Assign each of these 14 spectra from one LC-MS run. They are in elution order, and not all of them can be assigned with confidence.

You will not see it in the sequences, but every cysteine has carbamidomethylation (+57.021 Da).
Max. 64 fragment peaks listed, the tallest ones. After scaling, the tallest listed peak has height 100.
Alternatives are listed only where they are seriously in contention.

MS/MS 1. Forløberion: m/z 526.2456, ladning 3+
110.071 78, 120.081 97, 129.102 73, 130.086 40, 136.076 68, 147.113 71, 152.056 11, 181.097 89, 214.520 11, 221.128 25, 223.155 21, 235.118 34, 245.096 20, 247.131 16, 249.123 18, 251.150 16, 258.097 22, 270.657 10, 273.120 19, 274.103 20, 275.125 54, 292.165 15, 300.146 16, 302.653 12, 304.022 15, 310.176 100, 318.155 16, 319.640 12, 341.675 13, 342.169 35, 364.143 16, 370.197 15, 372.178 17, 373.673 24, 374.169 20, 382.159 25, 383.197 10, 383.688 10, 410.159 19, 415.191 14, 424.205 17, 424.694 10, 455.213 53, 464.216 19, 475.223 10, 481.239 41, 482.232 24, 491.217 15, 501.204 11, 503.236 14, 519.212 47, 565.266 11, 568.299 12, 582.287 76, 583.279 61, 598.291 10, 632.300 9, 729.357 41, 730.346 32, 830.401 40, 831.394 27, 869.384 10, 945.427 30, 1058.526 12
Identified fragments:
  310.176 y2
  120.081 imm(F)
  181.097 b2-CH4SO
  110.071 imm(H)
  582.287 y5
  129.102 y1-H2O
  147.113 y1
  136.076 imm(Y)
  275.125 internal HH
  455.213 b4-CH4SO
  519.212 b4
  481.239 y4
  729.357 y6
  130.086 y1-NH3
  830.401 y7
  235.118 internal PH
  945.427 y8
  221.128 internal TF-CO
  382.159 b3
  223.155 internal HI-CO
  374.169 b6++
  245.096 b2
  464.216 y4-NH3
  273.120 internal TGN
  249.123 internal TF
  372.178 internal PHH
  251.150 internal HI
  247.131 internal HH-CO
  364.143 b3-H2O
  318.155 b3-CH4SO
  491.217 a4
  292.165 y2-H2O
  503.236 internal HHIN[Deamidated]
  568.299 b5-CH4SO
  1058.526 y9
  501.204 b4-H2O
  565.266 y5-NH3
  598.291 y10++
  424.694 b7++
  632.300 b5
Sequences that fit: {"M[Oxidation]PHHIN[Deamidated]TFTGNYK": "tentative", "M[Oxidation]PHHINTFTGN[Deamidated]YK": "tentative"}
Too few site-determining ions to place the modification firmly.

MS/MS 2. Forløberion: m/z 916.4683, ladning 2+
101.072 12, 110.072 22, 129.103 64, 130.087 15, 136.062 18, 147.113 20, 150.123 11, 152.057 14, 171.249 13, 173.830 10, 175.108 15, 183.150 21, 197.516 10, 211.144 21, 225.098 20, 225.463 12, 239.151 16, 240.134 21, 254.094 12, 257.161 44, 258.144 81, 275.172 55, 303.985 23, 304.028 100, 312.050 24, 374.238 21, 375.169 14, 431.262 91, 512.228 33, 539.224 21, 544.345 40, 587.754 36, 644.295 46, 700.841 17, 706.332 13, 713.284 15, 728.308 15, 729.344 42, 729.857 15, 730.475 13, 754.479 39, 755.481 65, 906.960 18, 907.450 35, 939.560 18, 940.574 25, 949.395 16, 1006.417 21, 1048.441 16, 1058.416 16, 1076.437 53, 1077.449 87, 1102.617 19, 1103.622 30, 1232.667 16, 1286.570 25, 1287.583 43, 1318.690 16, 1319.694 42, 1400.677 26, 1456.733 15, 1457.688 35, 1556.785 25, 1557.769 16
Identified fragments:
  431.262 y4
  1077.449 b10 isotope
  258.144 y2-NH3
  755.481 y7 isotope
  129.103 y1-H2O
  275.172 y2
  1076.437 b10
  257.161 y2-H2O
  1287.583 b12 isotope
  1319.694 y13 isotope
  544.345 y5
  754.479 y7
  512.228 b4
  1103.622 y11 isotope
  1286.570 b12
  110.072 imm(H)
  374.238 y3
  147.113 y1
  1102.617 y11
  906.960 parent-NH3++
  939.560 y10
  1058.416 b10-H2O
  1318.690 y13
  728.308 b6
  130.087 y1-NH3
  375.169 b3
  101.072 imm(Q)
Sequences that fit: {"KMDHSEYGGAPLLGVQK selected as M+2": "confident"}
Molecular formula: C80H128N22O25S | Order taken from the database: K1-D3, S5-E6, G8-A10, P11-L12

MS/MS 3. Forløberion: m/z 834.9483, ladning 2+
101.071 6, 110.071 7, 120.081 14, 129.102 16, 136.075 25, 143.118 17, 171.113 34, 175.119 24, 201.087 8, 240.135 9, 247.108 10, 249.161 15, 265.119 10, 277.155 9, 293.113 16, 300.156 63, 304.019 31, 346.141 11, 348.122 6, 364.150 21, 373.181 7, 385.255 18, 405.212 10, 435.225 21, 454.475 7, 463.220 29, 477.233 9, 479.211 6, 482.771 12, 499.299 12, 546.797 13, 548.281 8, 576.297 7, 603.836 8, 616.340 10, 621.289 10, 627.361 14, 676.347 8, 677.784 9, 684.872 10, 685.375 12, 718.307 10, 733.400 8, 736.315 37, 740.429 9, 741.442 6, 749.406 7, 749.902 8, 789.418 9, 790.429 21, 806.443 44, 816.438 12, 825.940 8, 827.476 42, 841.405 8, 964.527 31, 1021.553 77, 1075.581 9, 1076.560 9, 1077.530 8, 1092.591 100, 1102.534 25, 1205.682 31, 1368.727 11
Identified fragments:
  1092.591 y10
  1021.553 y9
  300.156 b3
  827.476 y7
  171.113 b2
  964.527 y8
  1205.682 y11
  463.220 b4
  136.075 imm(Y)
  175.119 y1
  435.225 a4
  364.150 internal AEY
  385.255 y3
  143.118 a2
  293.113 internal EY
  249.161 internal YI-CO
  627.361 y5
  546.797 y10++
  482.771 y8++
  685.375 y12++ isotope
  499.299 y4
  346.141 internal AEY-H2O
  1368.727 y12
  405.212 internal YIAG
  265.119 internal EY-CO
  684.872 y12++
  277.155 internal YI
  740.429 y6
  477.233 internal AEYI
  1075.581 y10-NH3
  841.405 b8
  201.087 internal AE
  749.902 y13++ isotope
  676.347 y12-NH3++
  825.940 parent-NH3++
  749.406 y13++
  110.071 imm(H)
  576.297 b5
  101.071 imm(Q)
Sequences that fit: {"VAEYIAGHSIQNPIR selected as M+1": "confident"}
Molecular formula: C74H118N22O22 | Order taken from the database: V1-A2, P13-I14

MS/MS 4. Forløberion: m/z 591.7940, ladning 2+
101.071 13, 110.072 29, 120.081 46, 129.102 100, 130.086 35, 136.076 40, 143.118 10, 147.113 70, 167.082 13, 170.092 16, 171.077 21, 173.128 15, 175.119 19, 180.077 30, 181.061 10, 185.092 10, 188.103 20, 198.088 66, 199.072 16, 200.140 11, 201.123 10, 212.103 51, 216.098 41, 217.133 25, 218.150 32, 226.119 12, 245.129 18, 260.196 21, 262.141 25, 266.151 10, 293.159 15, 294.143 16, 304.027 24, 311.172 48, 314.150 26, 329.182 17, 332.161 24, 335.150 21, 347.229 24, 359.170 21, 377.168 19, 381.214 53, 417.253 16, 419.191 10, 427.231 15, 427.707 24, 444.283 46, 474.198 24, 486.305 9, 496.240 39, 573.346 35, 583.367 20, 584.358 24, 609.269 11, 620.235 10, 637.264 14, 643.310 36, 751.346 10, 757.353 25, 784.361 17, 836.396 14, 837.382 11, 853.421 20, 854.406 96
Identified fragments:
  129.102 y1-H2O
  854.406 y7
  147.113 y1
  198.088 b2-H2O
  381.214 y3
  212.103 internal PN
  311.172 b3-H2O
  120.081 imm(F)
  216.098 b2
  136.076 imm(Y)
  496.240 y4
  643.310 y5
  130.086 y1-NH3
  218.150 y2
  757.353 y6
  427.707 y7++
  474.198 internal PNFN[Deamidated]
  359.170 internal PNF
  188.103 a2
  329.182 b3
  784.361 b7-H2O
  199.072 b2-NH3
  637.264 internal PNFN[Deamidated]Y
  101.071 a1
  200.140 y2-H2O
  837.382 y7-NH3
  201.123 y2-NH3
  419.191 y7-NH3++
Sequences that fit: {"QSIPNFN[Deamidated]YAK": "confident"}
Molecular formula: C54H79N13O17 | Order taken from the database: Q1-S2

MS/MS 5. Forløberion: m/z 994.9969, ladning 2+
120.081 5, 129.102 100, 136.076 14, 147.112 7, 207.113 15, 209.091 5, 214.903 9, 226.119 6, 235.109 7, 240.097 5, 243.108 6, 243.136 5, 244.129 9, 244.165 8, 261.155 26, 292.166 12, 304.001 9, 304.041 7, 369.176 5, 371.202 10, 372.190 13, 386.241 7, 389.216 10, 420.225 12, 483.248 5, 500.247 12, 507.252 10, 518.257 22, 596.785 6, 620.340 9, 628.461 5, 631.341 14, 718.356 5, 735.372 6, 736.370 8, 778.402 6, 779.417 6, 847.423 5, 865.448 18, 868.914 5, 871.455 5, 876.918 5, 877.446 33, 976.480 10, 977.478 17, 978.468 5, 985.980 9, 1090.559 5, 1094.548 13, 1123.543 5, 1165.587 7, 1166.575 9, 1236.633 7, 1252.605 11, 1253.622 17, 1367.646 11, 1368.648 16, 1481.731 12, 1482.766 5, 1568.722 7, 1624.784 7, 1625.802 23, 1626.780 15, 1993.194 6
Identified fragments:
  129.102 y1-H2O
  261.155 y2
  518.257 y4
  865.448 y7
  977.478 b10-H2O isotope
  1368.648 y12 isotope
  207.113 a2
  136.076 imm(Y)
  631.341 y5
  372.190 y3-NH3
  1094.548 y9
  420.225 b4
  500.247 y4-H2O
  1252.605 y11
  1367.646 y12
  371.202 y3-H2O
  976.480 b10-H2O
  389.216 y3
  507.252 b5
  244.129 y2-NH3
  620.340 b6
  736.370 b7 isotope
  1624.784 y15
  235.109 b2
  386.241 internal KGSL
  147.112 y1
  1165.587 y10
  735.372 b7
  778.402 y6
  596.785 b12-NH3++
  847.423 y7-H2O
  120.081 imm(F)
Sequences that fit: {"AYKGSLDSATQSFLEQNK selected as M+2": "confident"}
Molecular formula: C86H135N23O31 | Order taken from the database: A1-Y2, T10-Q11

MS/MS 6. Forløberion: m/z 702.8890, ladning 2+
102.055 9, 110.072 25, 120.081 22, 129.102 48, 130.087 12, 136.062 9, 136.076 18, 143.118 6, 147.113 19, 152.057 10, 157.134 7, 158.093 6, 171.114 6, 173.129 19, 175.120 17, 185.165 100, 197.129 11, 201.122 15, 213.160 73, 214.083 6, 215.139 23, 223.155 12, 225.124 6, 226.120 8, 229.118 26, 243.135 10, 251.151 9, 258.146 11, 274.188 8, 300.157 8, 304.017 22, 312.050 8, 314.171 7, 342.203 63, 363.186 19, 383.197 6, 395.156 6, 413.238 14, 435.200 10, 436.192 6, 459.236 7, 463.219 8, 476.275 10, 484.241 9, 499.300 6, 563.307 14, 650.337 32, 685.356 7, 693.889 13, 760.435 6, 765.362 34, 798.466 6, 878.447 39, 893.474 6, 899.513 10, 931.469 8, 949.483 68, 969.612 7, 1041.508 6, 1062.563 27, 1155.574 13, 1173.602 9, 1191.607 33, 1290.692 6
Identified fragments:
  185.165 a2
  213.160 b2
  949.483 y9
  342.203 b3
  129.102 y1-H2O
  878.447 y8
  765.362 y7
  1191.607 y11
  650.337 y6
  1062.563 y10
  229.118 internal VE
  215.139 internal EI-CO
  363.186 y3
  173.129 internal SL-CO
  147.113 y1
  201.122 internal SL
  563.307 y5
  413.238 internal VEIA
  130.087 y1-NH3
  258.146 y2-H2O
  243.135 internal EI
  476.275 y4
  102.055 imm(E)
  1173.602 y11-H2O
  300.157 internal ALD
  931.469 y9-H2O
  314.171 internal EIA
  1290.692 y12
  225.124 internal EI-H2O
Sequences that fit: {"IVEIALDSSLSEK selected as M+1": "confident"}
Molecular formula: C61H106N14O23 | Order taken from the database: S11-E12

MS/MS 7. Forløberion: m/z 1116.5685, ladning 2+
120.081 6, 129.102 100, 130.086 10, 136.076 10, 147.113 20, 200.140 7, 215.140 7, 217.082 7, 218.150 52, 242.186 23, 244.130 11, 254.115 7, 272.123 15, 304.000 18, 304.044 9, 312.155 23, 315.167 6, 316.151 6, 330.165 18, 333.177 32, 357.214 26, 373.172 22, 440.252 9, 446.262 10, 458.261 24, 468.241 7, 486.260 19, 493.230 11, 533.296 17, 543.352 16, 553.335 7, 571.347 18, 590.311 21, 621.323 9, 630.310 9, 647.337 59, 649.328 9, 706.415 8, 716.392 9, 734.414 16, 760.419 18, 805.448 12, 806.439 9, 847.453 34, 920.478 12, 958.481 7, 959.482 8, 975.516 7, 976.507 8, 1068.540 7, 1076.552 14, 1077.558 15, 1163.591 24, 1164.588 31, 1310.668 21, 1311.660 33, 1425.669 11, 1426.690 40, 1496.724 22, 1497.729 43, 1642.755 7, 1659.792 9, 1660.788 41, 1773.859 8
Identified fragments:
  129.102 y1-H2O
  647.337 y7
  218.150 y2
  1497.729 y15 isotope
  1660.788 y16 isotope
  847.453 y9
  1311.660 y13 isotope
  333.177 y3
  1164.588 y12 isotope
  357.214 b3
  458.261 b4
  1163.591 y12
  312.155 internal DTL-H2O
  242.186 b2
  1496.724 y15
  373.172 internal GSID
  1310.668 y13
  590.311 y6
  147.113 y1
  571.347 b5
  330.165 internal DTL
  760.419 y8
  533.296 y5
  543.352 a5
  734.414 b6
  1077.558 y11 isotope
  1076.552 y11
  920.478 b8
  805.448 b7
  493.230 internal DTLY
  1425.669 y14
  244.130 internal KD
  130.086 y1-NH3
  136.076 imm(Y)
  446.262 y4
  630.310 y7-NH3
  440.252 b4-H2O
  1659.792 y16
  716.392 b6-H2O
  959.482 y10-NH3 isotope
  706.415 a6
  958.481 y10-NH3
  553.335 b5-H2O
  217.082 internal DT
  975.516 y10
  200.140 y2-H2O
  215.140 internal TL
  1642.755 y16-NH3
  316.151 y3-NH3
  315.167 y3-H2O
  120.081 imm(F)
Sequences that fit: {"LKDTLYADFSTQSLGGSIDAK selected as M+2": "confident"}
Molecular formula: C98H156N24O35 | Order taken from the database: L1-K2

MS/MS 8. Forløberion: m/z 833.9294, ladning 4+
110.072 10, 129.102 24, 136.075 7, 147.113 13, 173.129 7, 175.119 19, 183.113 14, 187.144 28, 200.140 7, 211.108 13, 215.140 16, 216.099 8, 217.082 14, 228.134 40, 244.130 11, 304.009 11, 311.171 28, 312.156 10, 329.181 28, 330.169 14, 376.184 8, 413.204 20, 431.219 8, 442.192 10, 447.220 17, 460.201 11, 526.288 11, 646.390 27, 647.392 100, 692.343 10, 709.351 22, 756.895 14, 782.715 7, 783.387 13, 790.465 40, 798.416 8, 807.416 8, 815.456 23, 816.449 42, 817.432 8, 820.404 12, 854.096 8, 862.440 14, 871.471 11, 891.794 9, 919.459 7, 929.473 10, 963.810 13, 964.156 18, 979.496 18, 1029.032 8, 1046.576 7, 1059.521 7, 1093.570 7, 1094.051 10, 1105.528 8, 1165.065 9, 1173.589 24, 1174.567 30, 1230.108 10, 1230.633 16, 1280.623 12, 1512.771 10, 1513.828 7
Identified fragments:
  228.134 b2
  1174.567 y11
  329.181 b3
  311.171 b3-H2O
  187.144 internal TL-CO
  129.102 y1-H2O
  1173.589 y21++
  709.351 y7
  979.496 y18++
  447.220 y5
  215.140 internal TL
  756.895 y14++
  217.082 internal SE
  211.108 b2-NH3
  963.810 y26+++
  147.113 y1
  1280.623 y23++
  820.404 y22+++
  871.471 y16++
  244.130 y2-H2O
  1230.108 y22++
  110.072 imm(H)
  312.156 b3-NH3
  1512.771 y14
  891.794 y24+++
  1165.065 y21-NH3++
  798.416 y15-H2O++
  854.096 y23+++
  807.416 y15++
  1029.032 y19++
  216.099 internal NT
  376.184 y4
  136.075 imm(Y)
  1059.521 y10
  200.140 a2
  1093.570 y20++
  782.715 y21+++
Sequences that fit: {"LNTLSELTICEVTDKTPLKDNHVYVAGGDK selected as M+2": "confident"}
Molecular formula: C144H236N38O50S | Order taken from the database: L1-N2, S5-E6, T13-D14, P17-K19, N21-V23, Y24-V25, G27-D29

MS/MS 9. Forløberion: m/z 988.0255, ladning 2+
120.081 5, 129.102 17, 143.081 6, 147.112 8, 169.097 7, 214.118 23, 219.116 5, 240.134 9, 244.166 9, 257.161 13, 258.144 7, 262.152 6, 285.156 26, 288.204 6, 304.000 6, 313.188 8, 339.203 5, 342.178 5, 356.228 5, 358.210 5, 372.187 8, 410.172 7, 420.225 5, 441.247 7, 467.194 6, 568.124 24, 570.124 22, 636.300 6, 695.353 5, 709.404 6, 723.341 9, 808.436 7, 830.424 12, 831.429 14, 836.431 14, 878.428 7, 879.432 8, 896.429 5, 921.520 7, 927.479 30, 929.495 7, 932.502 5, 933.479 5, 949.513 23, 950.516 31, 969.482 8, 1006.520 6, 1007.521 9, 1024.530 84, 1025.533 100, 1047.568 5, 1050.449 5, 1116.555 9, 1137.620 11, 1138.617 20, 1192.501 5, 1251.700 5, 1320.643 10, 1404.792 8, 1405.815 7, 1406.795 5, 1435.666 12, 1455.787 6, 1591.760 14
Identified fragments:
  1025.533 y9 isotope
  1024.530 y9
  950.516 b8 isotope
  927.479 y8
  949.513 b8
  1138.617 y10 isotope
  129.102 y1-H2O
  836.431 b7
  831.429 y7 isotope
  257.161 b2
  830.424 y7
  1137.620 y10
  240.134 b2-NH3
  723.341 b6
  1007.521 y9-H2O isotope
  147.112 y1
  372.187 b3
  808.436 a7
  921.520 a8
  258.144 y2-H2O
  1006.520 y9-H2O
  636.300 internal PPPQSE
  467.194 internal DFGF
  420.225 internal PPPQ
  120.081 imm(F)
  695.353 a6
Sequences that fit: {"KQDFGFILPPPQSELEK selected as M+2": "confident"}
Molecular formula: C92H141N21O27 | Order taken from the database: K1-Q2, F4-F6, P11-E16

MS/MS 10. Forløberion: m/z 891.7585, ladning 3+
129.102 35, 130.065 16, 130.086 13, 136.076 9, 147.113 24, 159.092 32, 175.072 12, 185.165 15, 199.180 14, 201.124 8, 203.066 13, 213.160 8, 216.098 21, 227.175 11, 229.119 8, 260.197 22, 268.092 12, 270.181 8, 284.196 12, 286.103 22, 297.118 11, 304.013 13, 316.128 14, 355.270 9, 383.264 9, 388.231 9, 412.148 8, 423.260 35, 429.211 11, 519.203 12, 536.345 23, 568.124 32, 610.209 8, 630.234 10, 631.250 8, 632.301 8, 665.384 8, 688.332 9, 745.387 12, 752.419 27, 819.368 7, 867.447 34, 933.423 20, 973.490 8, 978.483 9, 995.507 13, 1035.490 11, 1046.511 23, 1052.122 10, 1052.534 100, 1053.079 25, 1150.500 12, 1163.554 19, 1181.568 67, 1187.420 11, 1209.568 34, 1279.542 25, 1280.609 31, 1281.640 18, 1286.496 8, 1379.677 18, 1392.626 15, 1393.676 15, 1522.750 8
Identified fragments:
  1052.534 y9
  1181.568 y10
  129.102 y1-H2O
  423.260 y3
  867.447 y7
  159.092 imm(W)
  752.419 y6
  1279.542 b11
  147.113 y1
  536.345 y4
  286.103 b3-H2O
  260.197 y2
  216.098 internal TN
  1163.554 y10-H2O
  185.165 internal LV-CO
  1392.626 b12
  316.128 internal WE
  995.507 y8
  130.086 y1-NH3
  203.066 b2
  519.203 b5
  1150.500 b10
  175.072 a2
  1035.490 y9-NH3
  429.211 internal WEL
  630.234 b6-H2O
  978.483 y8-NH3
  136.076 imm(Y)
  1522.750 y13
  201.124 internal VE-CO
  665.384 y5
  213.160 internal LV
  229.119 internal VE
Sequences that fit: {"DSTNTESTKWELVEGQDSELYLK selected as M+1": "confident"}
Molecular formula: C115H178N28O45 | Order taken from the database: D1-S2, T3-T5, E6-W10

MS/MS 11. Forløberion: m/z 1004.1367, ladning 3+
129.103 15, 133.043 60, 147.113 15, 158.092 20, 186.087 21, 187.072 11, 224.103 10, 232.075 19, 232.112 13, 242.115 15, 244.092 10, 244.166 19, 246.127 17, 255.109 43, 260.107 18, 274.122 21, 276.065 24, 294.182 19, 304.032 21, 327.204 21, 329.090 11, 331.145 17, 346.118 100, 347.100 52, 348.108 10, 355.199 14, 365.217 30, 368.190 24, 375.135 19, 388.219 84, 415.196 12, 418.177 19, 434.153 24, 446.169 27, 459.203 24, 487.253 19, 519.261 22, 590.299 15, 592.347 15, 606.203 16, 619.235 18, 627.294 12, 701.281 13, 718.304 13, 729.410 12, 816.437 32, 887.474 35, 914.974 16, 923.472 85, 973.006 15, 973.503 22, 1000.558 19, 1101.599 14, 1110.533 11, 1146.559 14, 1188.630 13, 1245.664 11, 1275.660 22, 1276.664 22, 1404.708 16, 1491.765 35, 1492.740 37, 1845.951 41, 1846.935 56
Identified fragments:
  346.118 b3
  923.472 y18++
  133.043 imm(C(cam))
  347.100 internal ACD
  1845.951 y18
  887.474 y8
  1491.765 y14
  816.437 y7
  365.217 y3
  446.169 internal VACD
  459.203 b4
  434.153 internal CLC
  276.065 internal CD
  973.503 y19++ isotope
  1276.664 y12 isotope
  1275.660 y12
  274.122 internal CL
  186.087 b2
  158.092 a2
  375.135 internal CDV
  232.075 internal AC
  1000.558 y9
  294.182 y2
  260.107 internal CV
  619.235 b5
  246.127 internal CL-CO
  331.145 internal CVA
  1404.708 y13
  592.347 y5
  973.006 y19++
  242.115 internal PSG
  129.103 y1-H2O
  147.113 y1
  1101.599 y10
  355.199 internal PSGL
  718.304 b6
  1188.630 y11
  701.281 b6-NH3
  232.112 internal CV-CO
  729.410 y6
  329.090 b3-NH3
  1110.533 y21++
  224.103 internal PSG-H2O
Sequences that fit: {"NACLCVACDVPSGLSESSTLASHNIAFK selected as M+2": "confident"}
Molecular formula: C125H202N36O44S3 | Order taken from the database: N1-A2, C8-D9, P11-L14, N24-I25

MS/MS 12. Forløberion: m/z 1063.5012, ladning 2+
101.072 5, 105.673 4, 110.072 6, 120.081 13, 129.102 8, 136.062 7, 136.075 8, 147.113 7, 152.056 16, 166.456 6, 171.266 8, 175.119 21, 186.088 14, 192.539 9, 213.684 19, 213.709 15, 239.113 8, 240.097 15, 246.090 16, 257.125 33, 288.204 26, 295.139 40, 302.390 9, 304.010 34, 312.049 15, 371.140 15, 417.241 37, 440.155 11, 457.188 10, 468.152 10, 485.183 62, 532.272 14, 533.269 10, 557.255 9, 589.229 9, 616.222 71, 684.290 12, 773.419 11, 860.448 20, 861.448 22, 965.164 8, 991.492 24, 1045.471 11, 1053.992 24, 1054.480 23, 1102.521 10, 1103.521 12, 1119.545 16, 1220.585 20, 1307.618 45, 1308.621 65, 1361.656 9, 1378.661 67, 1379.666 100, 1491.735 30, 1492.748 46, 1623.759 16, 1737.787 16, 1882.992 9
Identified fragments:
  1379.666 y12 isotope
  616.222 b6-NH3
  1378.661 y12
  1308.621 y11 isotope
  485.183 b5-NH3
  1492.748 y13 isotope
  1307.618 y11
  417.241 y3
  257.125 b3
  1491.735 y13
  288.204 y2
  991.492 y8
  1053.992 parent-NH3++
  861.448 y7 isotope
  175.119 y1
  860.448 y7
  1220.585 y10
  1119.545 y9
  246.090 internal MN
  371.140 b4-NH3
  240.097 b3-NH3
  186.088 b2
  532.272 y4
  1103.521 y9-NH3 isotope
  773.419 y6
  1102.521 y9-NH3
  1361.656 y12-NH3
  239.113 b3-H2O
  101.072 a1
Sequences that fit: {"QGAMNMIASTQMSQIDELR selected as M+2": "confident"}
Molecular formula: C85H146N26O31S3 | Order taken from the database: Q1-G2, M4-M6, Q14-I15

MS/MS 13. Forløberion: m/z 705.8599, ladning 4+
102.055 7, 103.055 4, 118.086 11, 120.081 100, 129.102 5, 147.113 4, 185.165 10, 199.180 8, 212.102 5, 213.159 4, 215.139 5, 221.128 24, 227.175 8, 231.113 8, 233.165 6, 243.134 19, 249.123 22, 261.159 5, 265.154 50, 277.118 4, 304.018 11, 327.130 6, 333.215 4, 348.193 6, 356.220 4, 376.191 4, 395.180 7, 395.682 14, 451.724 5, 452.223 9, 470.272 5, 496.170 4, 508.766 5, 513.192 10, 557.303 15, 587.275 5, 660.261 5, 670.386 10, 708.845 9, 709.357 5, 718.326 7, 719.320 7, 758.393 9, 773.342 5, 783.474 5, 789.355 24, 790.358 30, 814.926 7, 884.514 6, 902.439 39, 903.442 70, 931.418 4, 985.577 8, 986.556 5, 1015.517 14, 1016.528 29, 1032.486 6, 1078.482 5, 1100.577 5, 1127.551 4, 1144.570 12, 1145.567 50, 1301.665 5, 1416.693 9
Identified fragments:
  120.081 imm(F)
  221.128 a2
  249.123 b2
  557.303 y5
  513.192 internal PNDGE
  670.386 y6
  708.845 y13++
  758.393 y14++
  1416.693 y13
  231.113 b2-H2O
  985.577 y9
  102.055 imm(E)
  814.926 y15++
  348.193 b3
  884.514 y8
  327.130 internal PND
  1100.577 y10
  470.272 y4
  1301.665 y12
  660.261 internal PNDGEF
  129.102 y1-H2O
  1078.482 b10
  783.474 y7
  147.113 y1
  333.215 y3
  931.418 b9
Sequences that fit: {"TFVAPNDGEFIIVDSNDTTLLSHSVK selected as M+1": "confident"}
Molecular formula: C125H195N31O43 | Order taken from the database: T1-F2, A4-E9, S15-N16, S24-V25

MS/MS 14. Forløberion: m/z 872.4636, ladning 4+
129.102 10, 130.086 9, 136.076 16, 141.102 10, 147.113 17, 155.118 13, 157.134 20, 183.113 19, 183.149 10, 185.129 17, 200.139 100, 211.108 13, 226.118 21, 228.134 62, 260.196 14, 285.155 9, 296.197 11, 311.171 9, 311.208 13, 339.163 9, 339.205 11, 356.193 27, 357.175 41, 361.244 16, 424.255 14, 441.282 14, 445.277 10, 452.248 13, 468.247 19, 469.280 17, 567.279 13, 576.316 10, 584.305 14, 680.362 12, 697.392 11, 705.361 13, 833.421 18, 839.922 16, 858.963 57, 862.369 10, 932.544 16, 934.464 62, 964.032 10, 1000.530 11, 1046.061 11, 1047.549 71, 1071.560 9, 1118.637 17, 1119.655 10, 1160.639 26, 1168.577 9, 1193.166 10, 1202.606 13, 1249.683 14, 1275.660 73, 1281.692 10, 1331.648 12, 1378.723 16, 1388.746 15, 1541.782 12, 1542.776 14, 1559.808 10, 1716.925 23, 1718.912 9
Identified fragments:
  200.139 a2
  228.134 b2
  858.963 y16++
  357.175 b3
  1716.925 y16
  226.118 internal PAG
  468.247 internal PAGIE
  1118.637 y10
  147.113 y1
  136.076 imm(Y)
  1378.723 y12
  932.544 y8
  361.244 y3
  260.196 y2
  1249.683 y11
  211.108 b2-NH3
  339.205 internal IPAG
  296.197 internal PVV
  129.102 y1-H2O
  1193.166 y22++
  964.032 y18++
  339.163 b3-H2O
  130.086 y1-NH3
Sequences that fit: {"NLEMALGFSHPVVYPIPAGIEMSVDKNTITIK selected as M+2": "fairly confident"}
Molecular formula: C158H254N38O46S2 | Order taken from the database: N1-L2, M4-H10, P11-Y14, P15-I16, P17-I20, S23-V24, D25-I29

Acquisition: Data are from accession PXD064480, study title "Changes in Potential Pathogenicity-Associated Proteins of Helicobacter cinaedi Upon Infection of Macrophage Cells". organism=Helicobacter cinaedi CCUG 18818 = ATCC BAA-847. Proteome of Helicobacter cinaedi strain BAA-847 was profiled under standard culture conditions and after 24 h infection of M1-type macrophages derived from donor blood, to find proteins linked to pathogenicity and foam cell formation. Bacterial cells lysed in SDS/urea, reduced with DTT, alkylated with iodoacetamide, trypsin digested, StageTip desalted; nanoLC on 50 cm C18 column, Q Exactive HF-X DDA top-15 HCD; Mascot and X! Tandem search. Recorded for this sample: strain: ATCC BAA-847. enzyme=trypsin.